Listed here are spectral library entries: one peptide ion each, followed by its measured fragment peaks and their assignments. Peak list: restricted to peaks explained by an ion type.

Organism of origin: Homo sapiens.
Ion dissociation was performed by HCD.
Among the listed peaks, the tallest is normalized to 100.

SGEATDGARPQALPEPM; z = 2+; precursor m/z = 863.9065
145.061 1 b2
150.059 1 y1
199.108 4 PE-CO internal
201.087 1 EA internal
227.103 8 PE internal
247.111 100 y2
274.103 5 b3
297.155 2 PQA internal
324.155 3 PEP internal
345.140 2 b4
428.180 1 b5-H2O
455.196 3 y4-H2O
473.207 12 y4
562.262 1 b12-H2O++
571.262 4 b12++
586.292 3 y5
676.332 1 b14++
845.372 7 b9
1038.545 2 y9
1070.488 3 b11
1113.526 3 a12
1141.525 8 b12
1166.598 3 y11
1226.611 17 a13
1237.580 1 b13-NH3
1254.606 43 b13
1281.633 3 y12
1382.675 3 y13
1452.713 8 a15
1453.696 4 y14
1480.701 25 b15
Confidence in the match: high

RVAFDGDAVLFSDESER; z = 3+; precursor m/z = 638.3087
120.082 28 imm F
143.119 2 VA-CO internal
171.114 1 VA internal
175.120 9 y1
185.166 3 VL-CO internal
207.113 2 FS-CO internal
213.160 2 VL internal
233.166 9 LF-CO internal
235.108 3 FS internal
261.162 3 LF internal
327.214 3 b3
374.169 2 y3-NH3
381.185 6 b7++
391.195 7 y3
416.704 9 b8++
426.182 1 y7-H2O++
435.192 3 y7++
466.238 5 b9++
474.285 3 b4
482.725 3 y8-H2O++
491.729 2 y8++
502.227 2 y4-H2O
520.238 19 y4
522.780 2 b10++
589.312 11 b5
635.265 24 y5
646.330 3 b6
704.285 3 y6-H2O
722.298 79 y6
761.361 52 b7
804.401 4 a8
832.398 91 b8
851.357 7 y7-H2O
869.367 100 y7
903.472 15 a9
913.449 2 b9-H2O
931.467 76 b9
982.452 51 y8
1016.561 7 a10
1044.551 26 b10
1081.529 4 y9
Confidence in the match: high

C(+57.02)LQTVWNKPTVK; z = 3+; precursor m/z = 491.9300
129.102 69 y1-H2O
130.086 32 y1-NH3
133.043 30 a1
147.112 38 y1
159.091 56 imm W
228.169 3 y2-H2O
246.126 100 a2
246.180 11 y2
274.120 15 b2
387.198 4 TVW internal
402.178 6 b3
426.269 6 y4-H2O
436.748 4 y7++
437.252 4 y7++ 13C
444.281 37 y4
485.215 4 b4-H2O
486.282 5 y8++
572.374 9 y5
591.837 5 y10-H2O++
592.328 13 y10-NH3++
686.419 15 y6
872.497 23 y7
971.563 3 y8
Confidence in the match: fairly high